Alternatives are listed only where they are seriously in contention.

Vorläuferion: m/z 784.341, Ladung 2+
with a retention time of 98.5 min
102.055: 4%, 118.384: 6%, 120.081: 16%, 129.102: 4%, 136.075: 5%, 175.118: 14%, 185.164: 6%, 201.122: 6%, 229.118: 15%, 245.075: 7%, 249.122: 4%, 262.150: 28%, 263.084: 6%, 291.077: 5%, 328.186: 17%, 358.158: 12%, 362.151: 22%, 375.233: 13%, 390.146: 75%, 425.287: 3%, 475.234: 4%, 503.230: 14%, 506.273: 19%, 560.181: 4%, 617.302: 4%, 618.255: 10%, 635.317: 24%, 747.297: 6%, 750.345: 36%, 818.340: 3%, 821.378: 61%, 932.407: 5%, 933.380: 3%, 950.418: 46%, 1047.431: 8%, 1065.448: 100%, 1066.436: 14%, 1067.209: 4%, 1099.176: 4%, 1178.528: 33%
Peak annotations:
mz,ion
175.118,y1 +R
262.150,y2 +S
375.233,y3 +L
506.273,y4 +M
635.317,y5 +E
750.345,y6 +D
821.378,y7 +A
950.418,y8 +E
1065.448,y9 +D
1178.528,y10 +L
291.077,b2 +C[Pyro-carbamidomethyl]F
390.146,b3 +V
503.230,b4 +L
618.255,b5 +D
747.297,b6 +E
818.340,b7 +A
617.302,y5-H2O
932.407,y8-H2O
1047.431,y9-H2O
263.084,a2
362.151,a3
475.234,a4
201.122,internal LS
229.118,internal LD
245.075,internal DE
328.186,internal VLD
358.158,internal LDE
102.055,immonium E
120.081,immonium F
Candidate peptides:
#1 C[Pyro-carbamidomethyl]FVLDEADEMLSR (75%)
Precursor neutral mass: 1566.667 Da

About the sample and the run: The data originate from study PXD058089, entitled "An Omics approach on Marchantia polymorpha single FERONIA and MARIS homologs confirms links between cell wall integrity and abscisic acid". Sample from Marchantia polymorpha. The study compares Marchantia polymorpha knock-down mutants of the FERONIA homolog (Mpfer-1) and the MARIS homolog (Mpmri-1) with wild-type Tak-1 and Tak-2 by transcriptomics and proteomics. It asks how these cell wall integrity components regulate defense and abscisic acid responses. The sample: run type: fraction series; material: thallus with rhizoids; pooled conditions: Tak-1, Tak-2, Mpfer-1, Mpmri-1; extract: strong cation exchange fractionation; fraction: SCX fraction 6. Proteins were proteolysed with trypsin. Acquisition details: instrument Q Exactive Plus, fragmentation HCD.